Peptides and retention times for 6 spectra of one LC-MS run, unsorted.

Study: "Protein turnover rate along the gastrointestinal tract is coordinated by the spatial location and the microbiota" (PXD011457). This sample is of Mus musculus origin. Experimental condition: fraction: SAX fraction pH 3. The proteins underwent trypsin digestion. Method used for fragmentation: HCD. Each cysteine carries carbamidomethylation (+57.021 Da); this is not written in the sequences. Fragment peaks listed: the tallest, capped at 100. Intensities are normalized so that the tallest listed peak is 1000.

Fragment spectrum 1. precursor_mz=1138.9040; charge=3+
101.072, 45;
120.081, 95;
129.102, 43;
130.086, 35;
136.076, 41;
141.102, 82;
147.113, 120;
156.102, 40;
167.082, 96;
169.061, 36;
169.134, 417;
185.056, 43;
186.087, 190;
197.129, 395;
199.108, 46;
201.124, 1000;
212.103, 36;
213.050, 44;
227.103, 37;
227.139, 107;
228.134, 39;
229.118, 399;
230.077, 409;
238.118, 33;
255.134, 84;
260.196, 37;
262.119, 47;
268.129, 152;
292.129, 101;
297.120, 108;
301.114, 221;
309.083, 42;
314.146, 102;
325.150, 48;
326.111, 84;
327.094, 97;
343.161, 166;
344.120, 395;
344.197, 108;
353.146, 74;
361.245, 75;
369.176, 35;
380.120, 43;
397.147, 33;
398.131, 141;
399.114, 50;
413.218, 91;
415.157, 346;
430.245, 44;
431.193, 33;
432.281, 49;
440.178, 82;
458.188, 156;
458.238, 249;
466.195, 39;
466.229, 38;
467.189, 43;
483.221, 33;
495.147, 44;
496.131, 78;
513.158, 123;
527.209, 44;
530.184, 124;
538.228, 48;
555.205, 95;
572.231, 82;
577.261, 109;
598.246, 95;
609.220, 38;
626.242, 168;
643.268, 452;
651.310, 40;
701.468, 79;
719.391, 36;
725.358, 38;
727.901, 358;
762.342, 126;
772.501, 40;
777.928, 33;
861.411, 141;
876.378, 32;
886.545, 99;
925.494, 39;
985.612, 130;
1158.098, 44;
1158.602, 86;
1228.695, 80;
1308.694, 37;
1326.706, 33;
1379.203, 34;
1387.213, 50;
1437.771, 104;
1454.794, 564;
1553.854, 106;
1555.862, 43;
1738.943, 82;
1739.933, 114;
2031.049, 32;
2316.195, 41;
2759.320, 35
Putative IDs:
1. DINDNAPVFNPSTYQGQVPENEVNARIATLK (99%)
Assigned peaks:
mz,ion
147.113,y1
260.196,y2
361.245,y3
432.281,y4
701.468,y6
772.501,y7
886.545,y8
985.612,y9
1228.695,y11
1454.794,y13
727.901,y13^2
1553.854,y14
1738.943,y16
1158.098,y21^2
229.118,b2
343.161,b3
458.188,b4
572.231,b5
643.268,b6
129.102,y1-H2O
130.086,y1-NH3
1437.771,y13-NH3
719.391,y13-NH3^2
925.494,y17-NH3^2
325.150,b3-H2O
440.178,b4-H2O
555.205,b5-NH3
626.242,b6-NH3
201.124,a2
169.134,int. PV-CO
186.087,int. NA
197.129,int. PV
199.108,int. PE-CO
212.103,int. NP
227.103,int. PE
228.134,int. IN
230.077,int. ND
262.119,int. FN
292.129,int. YQ
301.114,int. DNA
314.146,int. QGQ
344.120,int. NDN
344.197,int. PVF
415.157,int. NDNA
458.238,int. PVFN
577.261,int. PSTYQ
101.072,immonium Q
120.081,immonium F
136.076,immonium Y
1158.602,y21^2 M+1
1739.933,y16 M+1
RT (min): 90.6

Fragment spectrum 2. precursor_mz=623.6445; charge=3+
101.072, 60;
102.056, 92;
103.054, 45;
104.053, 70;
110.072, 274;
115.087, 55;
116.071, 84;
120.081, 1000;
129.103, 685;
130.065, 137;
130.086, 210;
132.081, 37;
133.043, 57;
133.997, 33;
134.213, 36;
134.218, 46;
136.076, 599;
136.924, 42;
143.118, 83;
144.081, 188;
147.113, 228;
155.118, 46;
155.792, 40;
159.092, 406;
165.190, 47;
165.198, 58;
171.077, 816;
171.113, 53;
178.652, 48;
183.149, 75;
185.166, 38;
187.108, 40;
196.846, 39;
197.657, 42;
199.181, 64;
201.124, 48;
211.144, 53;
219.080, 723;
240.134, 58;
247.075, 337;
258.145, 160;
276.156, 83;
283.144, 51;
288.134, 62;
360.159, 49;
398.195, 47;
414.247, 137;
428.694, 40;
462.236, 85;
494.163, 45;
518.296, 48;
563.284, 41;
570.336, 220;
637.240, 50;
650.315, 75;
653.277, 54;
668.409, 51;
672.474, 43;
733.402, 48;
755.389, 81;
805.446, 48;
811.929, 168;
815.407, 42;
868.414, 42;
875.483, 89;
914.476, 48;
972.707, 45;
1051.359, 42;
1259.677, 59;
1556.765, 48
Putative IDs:
1. DMLLERGVSAFSTWEK (99%)
Assigned peaks:
mz,ion
147.113,y1
276.156,y2
462.236,y3
563.284,y4
650.315,y5
868.414,y7
755.389,y13^2
811.929,y14^2
247.075,b2
360.159,b3
815.407,b7
914.476,b8
129.103,y1-H2O
130.086,y1-NH3
258.145,y2-H2O
219.080,a2
187.108,int. VS
288.134,int. TW
102.056,immonium E
104.053,immonium M
120.081,immonium F
159.092,immonium W
RT (min): 97.5

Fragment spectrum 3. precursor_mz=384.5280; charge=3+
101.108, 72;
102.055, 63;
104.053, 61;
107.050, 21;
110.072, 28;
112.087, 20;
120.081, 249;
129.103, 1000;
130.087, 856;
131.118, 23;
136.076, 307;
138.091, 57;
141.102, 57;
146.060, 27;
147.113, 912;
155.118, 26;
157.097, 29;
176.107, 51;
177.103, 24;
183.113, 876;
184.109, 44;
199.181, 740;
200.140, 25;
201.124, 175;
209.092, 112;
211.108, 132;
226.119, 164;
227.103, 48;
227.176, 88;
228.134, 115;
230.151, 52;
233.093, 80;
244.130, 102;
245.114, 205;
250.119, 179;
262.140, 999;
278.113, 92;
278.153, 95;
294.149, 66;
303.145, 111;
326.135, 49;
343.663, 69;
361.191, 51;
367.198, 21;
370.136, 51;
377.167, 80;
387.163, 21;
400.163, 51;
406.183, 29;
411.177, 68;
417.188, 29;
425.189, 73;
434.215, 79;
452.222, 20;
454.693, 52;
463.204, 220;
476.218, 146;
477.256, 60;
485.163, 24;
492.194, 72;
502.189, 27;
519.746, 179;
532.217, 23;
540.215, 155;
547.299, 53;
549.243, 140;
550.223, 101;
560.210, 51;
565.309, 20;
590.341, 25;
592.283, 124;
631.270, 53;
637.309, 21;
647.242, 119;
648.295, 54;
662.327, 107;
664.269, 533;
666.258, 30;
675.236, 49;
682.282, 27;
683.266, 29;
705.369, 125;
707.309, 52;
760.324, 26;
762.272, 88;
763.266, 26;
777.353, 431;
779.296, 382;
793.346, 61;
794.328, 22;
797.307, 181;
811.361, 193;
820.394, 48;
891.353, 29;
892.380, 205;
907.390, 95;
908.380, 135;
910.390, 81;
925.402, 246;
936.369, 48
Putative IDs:
1. IINYRDDDK (99%)
Assigned peaks:
mz,ion
147.113,y1
262.140,y2
377.167,y3
492.194,y4
648.295,y5
811.361,y6
406.183,y6^2
925.402,y7
463.204,y7^2
519.746,y8^2
227.176,b2
129.103,y1-H2O
130.087,y1-NH3
244.130,y2-H2O
245.114,y2-NH3
631.270,y5-NH3
793.346,y6-H2O
794.328,y6-NH3
907.390,y7-H2O
908.380,y7-NH3
454.693,y7-NH3^2
199.181,a2
200.140,int. IN-CO
228.134,int. IN
250.119,int. NY-CO
278.113,int. NY
387.163,int. RDD
434.215,int. NYR
502.189,int. RDDD
547.299,int. INYR
549.243,int. NYRD
550.223,int. YRDD
101.108,immonium K
112.087,immonium R-NH3
136.076,immonium Y
RT (min): 11.1

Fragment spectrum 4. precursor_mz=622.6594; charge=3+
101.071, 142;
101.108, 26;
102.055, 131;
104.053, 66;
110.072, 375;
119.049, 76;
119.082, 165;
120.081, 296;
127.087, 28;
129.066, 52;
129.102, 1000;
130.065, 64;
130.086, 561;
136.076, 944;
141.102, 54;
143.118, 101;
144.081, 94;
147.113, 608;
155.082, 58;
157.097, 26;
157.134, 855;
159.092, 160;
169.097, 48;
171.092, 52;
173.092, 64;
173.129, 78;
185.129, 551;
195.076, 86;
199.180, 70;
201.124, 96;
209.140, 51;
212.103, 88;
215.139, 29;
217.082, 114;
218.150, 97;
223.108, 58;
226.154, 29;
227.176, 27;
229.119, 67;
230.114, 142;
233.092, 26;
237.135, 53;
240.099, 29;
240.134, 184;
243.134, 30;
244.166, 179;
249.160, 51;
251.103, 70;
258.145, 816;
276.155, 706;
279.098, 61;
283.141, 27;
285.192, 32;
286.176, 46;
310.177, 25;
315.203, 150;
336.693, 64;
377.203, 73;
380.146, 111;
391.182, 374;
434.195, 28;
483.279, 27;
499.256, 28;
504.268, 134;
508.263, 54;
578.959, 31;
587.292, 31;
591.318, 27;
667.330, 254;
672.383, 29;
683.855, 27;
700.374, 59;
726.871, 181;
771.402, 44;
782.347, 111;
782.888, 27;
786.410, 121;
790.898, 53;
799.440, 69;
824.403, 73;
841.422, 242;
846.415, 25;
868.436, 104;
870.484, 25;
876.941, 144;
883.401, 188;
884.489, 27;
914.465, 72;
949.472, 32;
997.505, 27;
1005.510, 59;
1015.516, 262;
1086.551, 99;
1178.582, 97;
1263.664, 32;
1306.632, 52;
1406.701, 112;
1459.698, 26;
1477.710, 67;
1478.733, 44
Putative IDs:
1. LATQSNRLVTDYLDEK (99%)
Assigned peaks:
mz,ion
147.113,y1
276.155,y2
391.182,y3
504.268,y4
667.330,y5
883.401,y7
726.871,y12^2
790.898,y13^2
841.422,y14^2
876.941,y15^2
185.129,b2
286.176,b3
884.489,b8
129.102,y1-H2O
130.086,y1-NH3
258.145,y2-H2O
868.436,y15-NH3^2
377.203,b7-H2O^2
483.279,b9-H2O^2
591.318,b11-H2O^2
157.134,a2
155.082,int. AT-H2O
173.092,int. AT
173.129,int. VT-CO
201.124,int. VT
212.103,int. TQ-H2O
217.082,int. TD
229.119,int. LD
230.114,int. TQ
251.103,int. DY-CO
279.098,int. DY
380.146,int. TDY
101.071,immonium Q
101.108,immonium K
102.055,immonium E
136.076,immonium Y
RT (min): 52.0

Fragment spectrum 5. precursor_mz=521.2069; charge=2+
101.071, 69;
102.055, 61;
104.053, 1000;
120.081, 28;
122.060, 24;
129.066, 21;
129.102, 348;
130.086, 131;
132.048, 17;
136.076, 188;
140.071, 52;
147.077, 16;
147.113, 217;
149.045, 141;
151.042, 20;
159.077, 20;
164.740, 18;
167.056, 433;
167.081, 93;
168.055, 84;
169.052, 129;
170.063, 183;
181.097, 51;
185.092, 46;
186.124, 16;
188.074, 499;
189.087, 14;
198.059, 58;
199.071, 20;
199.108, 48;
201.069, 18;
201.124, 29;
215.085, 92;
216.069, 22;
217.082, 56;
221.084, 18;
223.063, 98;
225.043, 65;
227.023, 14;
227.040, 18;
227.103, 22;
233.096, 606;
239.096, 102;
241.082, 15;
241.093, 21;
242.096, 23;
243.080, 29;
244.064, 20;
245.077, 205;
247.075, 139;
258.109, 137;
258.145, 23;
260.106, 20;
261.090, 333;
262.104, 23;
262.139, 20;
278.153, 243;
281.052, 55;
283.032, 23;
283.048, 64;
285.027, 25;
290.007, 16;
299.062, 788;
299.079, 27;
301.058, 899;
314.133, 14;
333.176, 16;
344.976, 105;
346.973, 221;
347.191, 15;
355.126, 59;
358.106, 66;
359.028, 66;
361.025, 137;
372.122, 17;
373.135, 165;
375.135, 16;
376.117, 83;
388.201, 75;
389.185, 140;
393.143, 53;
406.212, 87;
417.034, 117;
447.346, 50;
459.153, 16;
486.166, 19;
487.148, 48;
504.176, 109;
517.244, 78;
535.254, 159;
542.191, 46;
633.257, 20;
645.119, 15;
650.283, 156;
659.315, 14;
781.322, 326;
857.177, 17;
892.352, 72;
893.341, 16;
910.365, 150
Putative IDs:
1. MEMDEQMK (99%)
Assigned peaks:
mz,ion
147.113,y1
278.153,y2
406.212,y3
535.254,y4
650.283,y5
781.322,y6
910.365,y7
261.090,b2
129.102,y1-H2O
130.086,y1-NH3
388.201,y3-H2O
389.185,y3-NH3
517.244,y4-H2O
633.257,y5-NH3
892.352,y7-H2O
893.341,y7-NH3
243.080,b2-H2O
233.096,a2
355.126,int. DEQ-H2O
358.106,int. EMD-H2O
373.135,int. DEQ
376.117,int. EMD
504.176,int. MDEQ
101.071,immonium Q
102.055,immonium E
104.053,immonium M
RT (min): 15.9

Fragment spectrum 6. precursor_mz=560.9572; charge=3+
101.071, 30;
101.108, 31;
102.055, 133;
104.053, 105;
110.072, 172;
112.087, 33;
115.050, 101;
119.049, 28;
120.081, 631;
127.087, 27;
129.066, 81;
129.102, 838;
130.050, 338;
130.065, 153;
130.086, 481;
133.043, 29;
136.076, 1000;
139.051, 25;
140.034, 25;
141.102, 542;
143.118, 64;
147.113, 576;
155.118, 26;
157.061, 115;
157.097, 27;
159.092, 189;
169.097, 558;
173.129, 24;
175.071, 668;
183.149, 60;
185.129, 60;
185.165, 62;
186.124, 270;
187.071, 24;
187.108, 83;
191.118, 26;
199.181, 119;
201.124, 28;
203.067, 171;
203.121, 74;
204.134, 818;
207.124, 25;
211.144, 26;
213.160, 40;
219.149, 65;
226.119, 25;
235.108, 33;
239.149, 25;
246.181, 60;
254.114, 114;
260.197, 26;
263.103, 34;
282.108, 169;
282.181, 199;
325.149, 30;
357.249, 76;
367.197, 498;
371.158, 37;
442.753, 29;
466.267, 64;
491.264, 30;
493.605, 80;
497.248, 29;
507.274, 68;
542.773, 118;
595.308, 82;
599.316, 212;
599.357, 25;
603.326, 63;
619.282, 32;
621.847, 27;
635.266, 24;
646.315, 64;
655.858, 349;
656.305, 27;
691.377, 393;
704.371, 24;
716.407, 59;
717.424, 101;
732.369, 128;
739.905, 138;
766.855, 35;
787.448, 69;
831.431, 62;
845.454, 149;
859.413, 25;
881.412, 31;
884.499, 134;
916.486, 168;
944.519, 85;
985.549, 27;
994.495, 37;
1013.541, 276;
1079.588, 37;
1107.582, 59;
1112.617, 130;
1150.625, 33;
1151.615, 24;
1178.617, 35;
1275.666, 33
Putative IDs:
1. DSPALIARFDEVYGK (99%)
Assigned peaks:
mz,ion
147.113,y1
204.134,y2
367.197,y3
466.267,y4
595.308,y5
542.773,y9^2
599.316,y10^2
655.858,y11^2
691.377,y12^2
739.905,y13^2
493.605,y13^3
203.067,b2
371.158,b4
129.102,y1-H2O
130.086,y1-NH3
186.124,y2-H2O
187.108,y2-NH3
282.108,b3-H2O
175.071,a2
141.102,int. PA-CO
169.097,int. PA
185.129,int. AL
235.108,int. FD-CO
263.103,int. FD
282.181,int. PAL
101.108,immonium K
102.055,immonium E
112.087,immonium R-NH3
120.081,immonium F
136.076,immonium Y
RT (min): 74.7